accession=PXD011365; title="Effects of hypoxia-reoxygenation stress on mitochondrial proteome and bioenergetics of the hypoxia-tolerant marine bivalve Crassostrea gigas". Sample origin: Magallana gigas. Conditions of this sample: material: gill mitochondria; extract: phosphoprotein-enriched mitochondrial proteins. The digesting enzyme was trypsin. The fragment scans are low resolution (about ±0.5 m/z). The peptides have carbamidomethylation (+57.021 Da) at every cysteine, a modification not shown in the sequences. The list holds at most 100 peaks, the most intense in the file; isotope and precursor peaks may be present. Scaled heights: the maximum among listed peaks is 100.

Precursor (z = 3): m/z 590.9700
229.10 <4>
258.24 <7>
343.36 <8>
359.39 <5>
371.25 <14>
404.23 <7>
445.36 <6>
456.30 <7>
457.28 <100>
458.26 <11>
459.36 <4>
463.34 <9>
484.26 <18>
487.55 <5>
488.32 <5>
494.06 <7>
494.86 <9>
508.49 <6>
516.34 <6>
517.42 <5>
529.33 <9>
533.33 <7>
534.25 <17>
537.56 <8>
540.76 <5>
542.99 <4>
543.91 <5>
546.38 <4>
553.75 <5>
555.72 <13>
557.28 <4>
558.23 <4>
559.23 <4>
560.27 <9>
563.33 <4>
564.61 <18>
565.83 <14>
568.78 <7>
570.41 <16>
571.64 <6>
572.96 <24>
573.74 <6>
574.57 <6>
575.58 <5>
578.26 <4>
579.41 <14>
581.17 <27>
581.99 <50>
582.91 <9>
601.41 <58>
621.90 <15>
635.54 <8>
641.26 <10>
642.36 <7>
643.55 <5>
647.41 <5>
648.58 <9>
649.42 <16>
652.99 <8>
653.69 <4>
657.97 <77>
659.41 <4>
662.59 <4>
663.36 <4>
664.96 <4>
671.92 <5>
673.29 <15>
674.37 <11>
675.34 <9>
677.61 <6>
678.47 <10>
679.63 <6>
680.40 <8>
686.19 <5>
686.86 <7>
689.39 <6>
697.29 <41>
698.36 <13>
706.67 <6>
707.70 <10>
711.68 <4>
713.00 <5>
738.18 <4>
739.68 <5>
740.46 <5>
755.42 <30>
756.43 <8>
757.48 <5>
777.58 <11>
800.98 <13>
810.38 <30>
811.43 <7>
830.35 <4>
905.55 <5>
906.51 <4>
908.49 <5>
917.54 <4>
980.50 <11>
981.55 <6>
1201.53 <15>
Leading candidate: AVSSALNNCVNALPGQR
Certainty: 99%
Modified residues: only the fixed ones; Molecular formula: C72H123N25O25S; Calculated monoisotopic mass: 1769.8843 Da; Precursor mass error: +2.2 ppm; Share of listed intensity explained: 39%; Measured neutral mass: 1769.888 Da; Order not shown by the fragments: A1-V2, S4-A5, N8-C9, P14-R17
Assignments:
* 457.28 = y4
* 570.41 = y5
* 641.26 = y6
* 755.42 = y7
* 564.61 = y10^2
* 621.90 = y11^2
* 678.47 = y12^2
* 800.98 = y15^2
* 258.24 = b3
* 529.33 = b6
* 917.54 = b9
* 1201.53 = b12
* 601.41 = b12^2
* 657.97 = b13^2
* 697.29 = b14-H2O^2
* 458.26 = y4 13C
* 756.43 = y7 13C